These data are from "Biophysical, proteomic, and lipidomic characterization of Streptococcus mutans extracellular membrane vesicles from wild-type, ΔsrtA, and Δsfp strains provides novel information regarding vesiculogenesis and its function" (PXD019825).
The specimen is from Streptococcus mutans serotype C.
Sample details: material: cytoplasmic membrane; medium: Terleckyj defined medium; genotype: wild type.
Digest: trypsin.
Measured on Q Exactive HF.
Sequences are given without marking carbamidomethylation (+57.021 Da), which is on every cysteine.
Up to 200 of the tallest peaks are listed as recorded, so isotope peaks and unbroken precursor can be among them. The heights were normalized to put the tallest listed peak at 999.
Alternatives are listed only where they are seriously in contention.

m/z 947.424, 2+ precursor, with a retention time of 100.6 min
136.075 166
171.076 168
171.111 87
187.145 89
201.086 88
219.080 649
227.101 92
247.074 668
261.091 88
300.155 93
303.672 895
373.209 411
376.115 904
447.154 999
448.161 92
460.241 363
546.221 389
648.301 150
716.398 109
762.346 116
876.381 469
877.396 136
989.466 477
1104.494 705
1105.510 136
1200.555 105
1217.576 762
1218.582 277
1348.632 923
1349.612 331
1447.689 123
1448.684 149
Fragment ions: 373.209 y3 +PEK; 460.241 y4 +S; 648.301 y6 +GM; 762.346 y7 +N; 876.381 y8 +N; 989.466 y9 +I; 1104.494 y10 +D; 1217.576 y11 +L; 1348.632 y12 +M; 1447.689 y13 +V; 247.074 b2 +DM; 376.115 b3 +E; 447.154 b4 +A; 546.221 b5 +V; 1200.555 y11-NH3; 219.080 a2; 171.111 internal AV; 201.086 internal EA; 227.101 internal PE; 261.091 internal ME; 300.155 internal EAV; 448.161 b4 M+1; 1218.582 y11 M+1; 1448.684 y13 M+1
Interpretation: DMEAVMLDINNGMSPEK, 99%
Chemical formula: C77H128N20O29S3
Matched intensity: 82%
Bonds covered: 12 of 16